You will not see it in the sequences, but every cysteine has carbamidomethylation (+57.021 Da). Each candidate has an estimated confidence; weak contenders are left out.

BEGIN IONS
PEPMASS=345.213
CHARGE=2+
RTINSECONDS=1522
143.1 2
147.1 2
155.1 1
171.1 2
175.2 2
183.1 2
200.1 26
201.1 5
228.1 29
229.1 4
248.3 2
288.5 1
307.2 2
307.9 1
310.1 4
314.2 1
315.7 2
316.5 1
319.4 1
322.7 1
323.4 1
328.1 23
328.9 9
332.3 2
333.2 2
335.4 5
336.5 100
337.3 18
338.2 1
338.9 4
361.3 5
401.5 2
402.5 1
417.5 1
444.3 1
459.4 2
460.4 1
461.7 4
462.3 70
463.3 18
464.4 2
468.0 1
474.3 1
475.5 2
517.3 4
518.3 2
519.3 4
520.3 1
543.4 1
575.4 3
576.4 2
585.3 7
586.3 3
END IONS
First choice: AVGTITK, probability 65%; alternatively LGLASTK, probability 30%
Annotated peaks for the first candidate: 147.1 y1 | 171.1 b2 | 200.1 a3 | 228.1 b3 | 336.5 precursor-18(2+) | 361.3 y3 | 462.3 y4 | 463.3 y4+i | 519.3 y5 | 520.3 y5+i

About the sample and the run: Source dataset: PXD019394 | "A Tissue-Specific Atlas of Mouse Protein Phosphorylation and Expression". Material from Mus musculus was analysed. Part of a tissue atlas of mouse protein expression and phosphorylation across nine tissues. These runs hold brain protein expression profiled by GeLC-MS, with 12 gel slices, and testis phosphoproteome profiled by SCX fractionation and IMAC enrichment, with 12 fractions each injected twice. Sample details: run type: fraction series; material: brain; extract: whole proteome, in-gel tryptic digest; fraction: 5. Digestion protease: trypsin. Instrument = LTQ Orbitrap; fragmentation = CID. Fragment m/z values are accurate only to about 0.5.